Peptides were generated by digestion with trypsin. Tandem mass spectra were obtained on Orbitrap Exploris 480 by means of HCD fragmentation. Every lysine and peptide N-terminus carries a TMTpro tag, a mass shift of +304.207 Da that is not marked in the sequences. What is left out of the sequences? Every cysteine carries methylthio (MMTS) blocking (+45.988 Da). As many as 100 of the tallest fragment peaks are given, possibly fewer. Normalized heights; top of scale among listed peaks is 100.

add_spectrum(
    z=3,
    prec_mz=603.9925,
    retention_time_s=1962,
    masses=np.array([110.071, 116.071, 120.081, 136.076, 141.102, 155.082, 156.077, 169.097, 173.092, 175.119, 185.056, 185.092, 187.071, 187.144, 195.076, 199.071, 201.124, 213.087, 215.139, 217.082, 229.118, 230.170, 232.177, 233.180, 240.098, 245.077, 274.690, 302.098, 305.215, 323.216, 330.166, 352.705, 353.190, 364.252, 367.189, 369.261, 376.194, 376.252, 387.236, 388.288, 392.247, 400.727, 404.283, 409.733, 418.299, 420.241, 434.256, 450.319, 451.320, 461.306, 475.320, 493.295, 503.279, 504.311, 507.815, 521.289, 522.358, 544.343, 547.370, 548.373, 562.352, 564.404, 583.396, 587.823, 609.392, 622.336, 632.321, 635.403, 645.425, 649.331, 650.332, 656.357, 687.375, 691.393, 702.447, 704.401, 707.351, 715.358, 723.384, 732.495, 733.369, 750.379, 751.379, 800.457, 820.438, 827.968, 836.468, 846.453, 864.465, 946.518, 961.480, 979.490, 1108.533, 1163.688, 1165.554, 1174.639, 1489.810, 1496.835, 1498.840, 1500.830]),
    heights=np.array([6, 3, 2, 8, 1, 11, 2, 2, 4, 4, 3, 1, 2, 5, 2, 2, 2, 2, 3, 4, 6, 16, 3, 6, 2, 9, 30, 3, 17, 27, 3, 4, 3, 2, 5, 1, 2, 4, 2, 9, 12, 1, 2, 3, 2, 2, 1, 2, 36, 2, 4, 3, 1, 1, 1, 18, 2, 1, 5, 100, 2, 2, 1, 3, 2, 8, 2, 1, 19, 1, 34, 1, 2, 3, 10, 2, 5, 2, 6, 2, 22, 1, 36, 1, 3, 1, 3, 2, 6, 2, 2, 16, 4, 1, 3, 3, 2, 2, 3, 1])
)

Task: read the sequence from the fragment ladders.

Precursor m/z 603.9925 at 3+ works out to 1808.956 Da neutral mass.

y ladder from the C-terminus, baseline water + proton = 19.018:
y1 451.320: +432.302 = K(+304.21)
y2 548.373: +97.053 = P
y3 645.425: +97.052 = P
y4 702.447: +57.022 = G
y6 946.518: +244.071 = perhaps D + E, or M(+15.99) + P (order unknown)
From the final y ion to the full peptide (MH+): 863.44 = an unassigned stretch

b ladder as read from the N-terminus, with a proton (1.007) as the base:
b1 392.247: +391.240 = S with the terminal +304.21
b2 521.289: +129.042 = E
b3 650.332: +129.043 = E
b4 751.379: +101.047 = T
b5 864.465: +113.086 = L/I
b6 979.490: +115.025 = D
b7 1108.533: +129.043 = E
b8 1165.554: +57.021 = G
Step from the last b ion to MH+ less water: 626.40 = an unassigned stretch

The peptide that matches is SEETLDEGPPK, with a calculated mass of 1808.965 Da. The mass differences alone cannot distinguish L from I.

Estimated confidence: 99%
Assigned peaks: y2 = 548.373, y1 = 451.320, b4 = 751.379, b3 = 650.332, y2^2 = 274.690, y3^2 = 323.216, b4-H2O = 733.369, y3 = 645.425, b2 = 521.289, intact tag = 305.215, b6 = 979.490, b1 = 392.247, int(GP) = 155.082, y4 = 702.447, int(DE) = 245.077, a3 = 622.336, int(LD) = 229.118, a4 = 723.384, b5 = 864.465, int(TL-CO) = 187.144, b7 = 1108.533, int(DE-CO) = 217.082, a5 = 836.468, int(DEG) = 302.098, a2 = 493.295, int(TL) = 215.139, b8 = 1165.554, int(TLD) = 330.166, b6-H2O = 961.480, int(EG) = 187.071, b5-H2O = 846.453, int(LD-CO) = 201.124, a1 = 364.252, b3-H2O = 632.321, y6 = 946.518, b2-H2O = 503.279